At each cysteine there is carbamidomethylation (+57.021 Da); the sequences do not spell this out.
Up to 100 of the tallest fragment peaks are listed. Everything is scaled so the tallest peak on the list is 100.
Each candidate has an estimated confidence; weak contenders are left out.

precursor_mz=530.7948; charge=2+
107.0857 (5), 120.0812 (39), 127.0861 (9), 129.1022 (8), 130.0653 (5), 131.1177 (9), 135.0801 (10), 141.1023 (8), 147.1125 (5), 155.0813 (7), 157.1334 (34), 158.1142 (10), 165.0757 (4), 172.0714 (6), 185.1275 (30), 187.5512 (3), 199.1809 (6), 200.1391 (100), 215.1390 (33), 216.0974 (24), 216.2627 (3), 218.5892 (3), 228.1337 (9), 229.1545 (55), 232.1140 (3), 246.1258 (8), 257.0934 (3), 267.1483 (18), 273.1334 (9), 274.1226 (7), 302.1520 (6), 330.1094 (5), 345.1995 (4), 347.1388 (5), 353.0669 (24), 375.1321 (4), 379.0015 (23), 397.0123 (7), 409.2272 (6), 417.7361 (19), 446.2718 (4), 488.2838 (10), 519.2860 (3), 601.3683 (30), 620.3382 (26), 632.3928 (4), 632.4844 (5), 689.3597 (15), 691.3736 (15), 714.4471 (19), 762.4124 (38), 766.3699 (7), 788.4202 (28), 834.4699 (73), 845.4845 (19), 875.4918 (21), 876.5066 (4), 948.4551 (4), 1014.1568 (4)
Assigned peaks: 488.2838 y4; 601.3683 y5 +L; 714.4471 y6 +L; 845.4845 y7 +M; 216.0974 b2 +TN; 347.1388 b3 +M; 330.1094 b3-NH3
ID: TNMLLELAR
ID confidence: strong, 90%
Other possibilities: nothing close
Calculated mass: 1059.5747 Da
Precursor mass error: +0.4 ppm
Matched intensity: 12%
Bonds covered: 4 of 8
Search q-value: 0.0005
Protein match: E3 ubiquitin-protein ligase RNF181 (RNF181, Q9P0P0)

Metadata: organism=Homo sapiens. Experimental condition: strain: HEK293; material: nuclear extract; extract: biotinylated RNA oligonucleotide pull-down. Proteolysis: trypsin. These spectra were measured on Q Exactive. Fragments with a clear isotope pattern were recalculated as singly charged ions.